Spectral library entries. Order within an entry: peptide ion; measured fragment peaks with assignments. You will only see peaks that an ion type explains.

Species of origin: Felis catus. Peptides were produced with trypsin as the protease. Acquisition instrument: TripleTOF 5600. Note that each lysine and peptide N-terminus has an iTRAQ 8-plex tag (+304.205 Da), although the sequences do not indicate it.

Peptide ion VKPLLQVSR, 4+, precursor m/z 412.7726
158.092 [0.165] "y1-NH3" | 175.120 [0.316] "y1" | 245.124 [0.149] "y2-NH3" | 262.150 [0.182] "y2" | 305.210 [1.000] "intact tag" | 361.220 [0.296] "y3" |
376.288 [0.080] "a1" | 404.279 [0.377] "b1" | 472.255 [0.236] "y4-NH3" | 489.277 [0.539] "y4" | 602.362 [0.605] "y5" | 715.442 [0.152] "y6" |
808.583 [0.124] "a2" | 812.496 [0.152] "y7" | 836.573 [0.721] "b2" | 1018.720 [0.083] "a4" | 1046.716 [0.126] "b4"
ID confidence: high, 99%